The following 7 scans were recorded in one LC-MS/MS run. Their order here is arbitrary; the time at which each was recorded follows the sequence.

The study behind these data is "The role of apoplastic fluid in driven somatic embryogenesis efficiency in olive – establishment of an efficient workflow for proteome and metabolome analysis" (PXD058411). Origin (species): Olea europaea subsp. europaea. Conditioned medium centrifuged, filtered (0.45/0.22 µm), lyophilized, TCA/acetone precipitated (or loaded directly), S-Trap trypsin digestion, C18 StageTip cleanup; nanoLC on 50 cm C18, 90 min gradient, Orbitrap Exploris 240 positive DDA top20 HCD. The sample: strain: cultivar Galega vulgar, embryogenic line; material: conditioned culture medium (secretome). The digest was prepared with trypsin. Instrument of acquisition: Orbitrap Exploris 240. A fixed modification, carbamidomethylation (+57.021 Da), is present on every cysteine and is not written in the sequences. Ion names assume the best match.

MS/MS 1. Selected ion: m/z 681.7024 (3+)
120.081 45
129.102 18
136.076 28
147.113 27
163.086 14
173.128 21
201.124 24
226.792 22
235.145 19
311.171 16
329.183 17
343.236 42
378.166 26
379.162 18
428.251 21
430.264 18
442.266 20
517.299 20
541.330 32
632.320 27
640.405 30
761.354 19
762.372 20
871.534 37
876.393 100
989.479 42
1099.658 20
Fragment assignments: 147.113 -> y1; 343.236 -> y3; 430.264 -> y4; 517.299 -> y5; 632.320 -> y6; 761.354 -> y7; 876.393 -> y8; 989.479 -> y9; 329.183 -> b4; 442.266 -> b5; 541.330 -> b6; 640.405 -> b7; 129.102 -> y1-H2O; 311.171 -> b4-H2O
Leading candidate: LGSAIVVVSDLIDEDSSPVK, 99%
Eluted at 58.5 min

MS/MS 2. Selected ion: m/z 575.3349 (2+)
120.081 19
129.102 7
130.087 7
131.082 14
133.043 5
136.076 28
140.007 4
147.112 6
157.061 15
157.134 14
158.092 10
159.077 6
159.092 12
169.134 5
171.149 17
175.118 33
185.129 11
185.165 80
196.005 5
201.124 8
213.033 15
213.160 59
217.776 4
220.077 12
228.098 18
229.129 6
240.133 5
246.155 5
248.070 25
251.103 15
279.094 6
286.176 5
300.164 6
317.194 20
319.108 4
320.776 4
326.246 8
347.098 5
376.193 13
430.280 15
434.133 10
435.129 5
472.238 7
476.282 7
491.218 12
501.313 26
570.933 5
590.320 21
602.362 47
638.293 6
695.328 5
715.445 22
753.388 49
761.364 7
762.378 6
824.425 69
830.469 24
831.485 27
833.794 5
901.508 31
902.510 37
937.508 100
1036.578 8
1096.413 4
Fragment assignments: 175.118 -> y1; 476.282 -> y4; 590.320 -> y5; 753.388 -> y6; 824.425 -> y7; 937.508 -> y8; 1036.578 -> y9; 213.160 -> b2; 326.246 -> b3; 158.092 -> y1-NH3; 185.165 -> a2; 157.134 -> internal LA-CO; 185.129 -> internal LA; 201.124 -> internal IS; 136.076 -> immonium Y
Leading candidate: LVLAYNTISR, 99%
Eluted at 33.6 min

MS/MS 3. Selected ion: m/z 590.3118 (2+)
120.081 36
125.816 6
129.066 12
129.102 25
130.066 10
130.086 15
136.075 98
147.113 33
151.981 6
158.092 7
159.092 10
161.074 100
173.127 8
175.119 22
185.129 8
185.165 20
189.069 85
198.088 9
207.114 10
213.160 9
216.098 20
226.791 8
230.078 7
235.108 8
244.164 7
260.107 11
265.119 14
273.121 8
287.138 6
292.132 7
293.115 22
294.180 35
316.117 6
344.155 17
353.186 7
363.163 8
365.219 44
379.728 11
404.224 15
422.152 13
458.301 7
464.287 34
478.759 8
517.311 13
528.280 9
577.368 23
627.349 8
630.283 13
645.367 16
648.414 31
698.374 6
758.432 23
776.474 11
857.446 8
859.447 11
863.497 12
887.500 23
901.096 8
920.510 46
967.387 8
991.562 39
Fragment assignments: 147.113 -> y1; 294.180 -> y2; 365.219 -> y3; 464.287 -> y4; 577.368 -> y5; 648.414 -> y6; 776.474 -> y7; 863.497 -> y8; 920.510 -> y9; 991.562 -> y10; 189.069 -> b2; 260.107 -> b3; 129.102 -> y1-H2O; 130.086 -> y1-NH3; 161.074 -> a2; 129.066 -> internal AG; 185.129 -> internal AL; 185.165 -> internal LV-CO; 198.088 -> internal SQ-H2O; 213.160 -> internal LV; 216.098 -> internal SQ; 273.121 -> internal GSQ; 287.138 -> internal SQA; 344.155 -> internal AGSQ; 120.081 -> immonium F
Leading candidate: GMAGSQALVAFK, 99%
Eluted at 33.6 min

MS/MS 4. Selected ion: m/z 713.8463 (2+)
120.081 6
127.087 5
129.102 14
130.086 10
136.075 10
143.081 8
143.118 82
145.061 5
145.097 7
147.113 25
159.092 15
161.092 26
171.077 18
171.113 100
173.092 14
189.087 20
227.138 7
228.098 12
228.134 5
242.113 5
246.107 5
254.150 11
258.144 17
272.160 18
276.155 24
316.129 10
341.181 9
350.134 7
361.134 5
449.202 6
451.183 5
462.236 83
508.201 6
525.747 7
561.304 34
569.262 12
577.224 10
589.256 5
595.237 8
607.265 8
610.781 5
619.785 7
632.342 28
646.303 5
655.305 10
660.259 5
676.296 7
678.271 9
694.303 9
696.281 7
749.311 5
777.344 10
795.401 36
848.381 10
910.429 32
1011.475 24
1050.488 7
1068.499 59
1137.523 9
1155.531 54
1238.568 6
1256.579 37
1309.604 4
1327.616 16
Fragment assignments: 147.113 -> y1; 276.155 -> y2; 462.236 -> y3; 561.304 -> y4; 632.342 -> y5; 795.401 -> y6; 910.429 -> y7; 1011.475 -> y8; 1068.499 -> y9; 1155.531 -> y10; 1256.579 -> y11; 1327.616 -> y12; 171.113 -> b2; 272.160 -> b3; 129.102 -> y1-H2O; 130.086 -> y1-NH3; 258.144 -> y2-H2O; 1050.488 -> y9-H2O; 525.747 -> y9-H2O²⁺; 1137.523 -> y10-H2O; 569.262 -> y10-H2O²⁺; 1238.568 -> y11-H2O; 619.785 -> y11-H2O²⁺; 1309.604 -> y12-H2O; 655.305 -> y12-H2O²⁺; 254.150 -> b3-H2O; 341.181 -> b4-H2O; 777.344 -> b8-H2O; 848.381 -> b9-H2O; 143.118 -> a2; 145.061 -> internal SG; 145.097 -> internal AT-CO; 161.092 -> internal TS-CO; 171.077 -> internal TS-H2O; 173.092 -> internal AT; 189.087 -> internal TS; 228.098 -> internal TSG-H2O; 246.107 -> internal TSG; 316.129 -> internal WE; 350.134 -> internal DYA; 361.134 -> internal SGTD; 449.202 -> internal DYAV; 451.183 -> internal TDYA; 136.075 -> immonium Y; 159.092 -> immonium W
Leading candidate: VATSGTDYAVWEK, 99%
Eluted at 32.7 min

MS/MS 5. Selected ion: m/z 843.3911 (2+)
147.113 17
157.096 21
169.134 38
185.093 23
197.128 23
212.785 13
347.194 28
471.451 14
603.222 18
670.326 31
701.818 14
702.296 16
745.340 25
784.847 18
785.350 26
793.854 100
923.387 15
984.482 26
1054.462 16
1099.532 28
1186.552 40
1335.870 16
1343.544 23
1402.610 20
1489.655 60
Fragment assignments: 147.113 -> y1; 347.194 -> y3; 670.326 -> y5; 984.482 -> y8; 1099.532 -> y9; 1186.552 -> y10; 1402.610 -> y12; 701.818 -> y12²⁺; 1489.655 -> y13; 745.340 -> y13²⁺; 793.854 -> y14²⁺; 197.128 -> b2; 702.296 -> b7; 784.847 -> y14-H2O²⁺; 785.350 -> y14-NH3²⁺; 169.134 -> a2; 157.096 -> internal PS-CO; 185.093 -> internal PS; 603.222 -> internal PSSESD
Leading candidate: VPSSESDSLNHWAEK, 99%
Eluted at 25.2 min

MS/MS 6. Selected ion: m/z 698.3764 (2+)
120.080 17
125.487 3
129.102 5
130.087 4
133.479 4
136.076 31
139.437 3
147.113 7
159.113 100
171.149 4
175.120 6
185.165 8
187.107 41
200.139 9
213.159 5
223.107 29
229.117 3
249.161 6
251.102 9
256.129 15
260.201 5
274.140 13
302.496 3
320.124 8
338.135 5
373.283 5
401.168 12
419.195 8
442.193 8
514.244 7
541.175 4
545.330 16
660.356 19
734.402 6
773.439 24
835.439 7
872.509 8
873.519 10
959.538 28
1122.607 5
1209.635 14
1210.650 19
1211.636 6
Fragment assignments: 147.113 -> y1; 260.201 -> y2; 373.283 -> y3; 545.330 -> y5; 660.356 -> y6; 773.439 -> y7; 872.509 -> y8; 959.538 -> y9; 1122.607 -> y10; 1209.635 -> y11; 187.107 -> b2; 274.140 -> b3; 129.102 -> y1-H2O; 130.087 -> y1-NH3; 256.129 -> b3-H2O; 419.195 -> b4-H2O; 159.113 -> a2; 185.165 -> internal VI-CO; 213.159 -> internal VI; 223.107 -> internal SY-CO; 229.117 -> internal ID; 251.102 -> internal SY; 320.124 -> internal SYS-H2O; 338.135 -> internal SYS; 401.168 -> internal IDGD; 136.076 -> immonium Y
Leading candidate: SVSYSVIDGDLLK, 99%
Eluted at 42.7 min

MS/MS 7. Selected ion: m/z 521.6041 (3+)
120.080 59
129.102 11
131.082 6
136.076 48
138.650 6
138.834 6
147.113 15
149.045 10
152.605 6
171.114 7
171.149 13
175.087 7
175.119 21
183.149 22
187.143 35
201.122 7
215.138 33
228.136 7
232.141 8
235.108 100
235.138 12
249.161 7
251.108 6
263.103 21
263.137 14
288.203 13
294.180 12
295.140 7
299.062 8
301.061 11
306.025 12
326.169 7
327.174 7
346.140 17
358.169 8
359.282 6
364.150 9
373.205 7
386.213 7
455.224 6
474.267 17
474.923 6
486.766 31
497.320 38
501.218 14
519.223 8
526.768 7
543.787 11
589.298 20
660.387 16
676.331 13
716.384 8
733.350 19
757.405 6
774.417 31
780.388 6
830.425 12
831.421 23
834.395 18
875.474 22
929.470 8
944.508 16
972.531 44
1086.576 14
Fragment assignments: 147.113 -> y1; 497.320 -> y4; 249.161 -> y4²⁺; 660.387 -> y5; 774.417 -> y6; 875.474 -> y7; 972.531 -> y8; 486.766 -> y8²⁺; 1086.576 -> y9; 543.787 -> y9²⁺; 263.103 -> b2; 364.150 -> b3; 129.102 -> y1-H2O; 757.405 -> y6-NH3; 346.140 -> b3-H2O; 235.108 -> a2; 187.143 -> internal TL-CO; 215.138 -> internal TL; 228.136 -> internal LN; 120.080 -> immonium F; 136.076 -> immonium Y
Leading candidate: DFTLNPTNYPRPK, 99%
Eluted at 33.3 min